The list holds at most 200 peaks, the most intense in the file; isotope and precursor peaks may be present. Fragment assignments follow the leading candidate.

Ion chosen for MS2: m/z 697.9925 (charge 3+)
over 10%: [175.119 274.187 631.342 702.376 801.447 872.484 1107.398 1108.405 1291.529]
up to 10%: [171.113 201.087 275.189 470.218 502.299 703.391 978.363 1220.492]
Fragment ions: 175.12 is y1 +R, 274.19 is y2 +V, 502.30 is y4 +LD, 631.34 is y5 +E, 702.38 is y6 +A, 801.45 is y7 +V, 872.48 is y8 +A, 470.22 is b5, 978.36 is b9, 1107.40 is b10 +E, 1220.49 is b11 +L, 1291.53 is b12 +A, 171.11 is internal AV, 201.09 is internal AE, 275.19 is y2 isotope, 1108.41 is b10 isotope
Peptide candidates: {"AGGFHYDDDELAVAELDVR": "confident, 99%"}
Elemental formula: C91H134N24O33
Calculated mass: 2090.9545 Da
Precursor mass error: +0.6 ppm
Explained intensity: 99%
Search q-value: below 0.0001
Order not fixed by the main ion series: A1-H5, Y6-D9, L16-D17

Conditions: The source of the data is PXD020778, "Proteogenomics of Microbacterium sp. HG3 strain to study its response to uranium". Sample from Microbacterium sp. Sample details: strain: HG3. Digestion enzyme: trypsin. The data come from Q Exactive HF.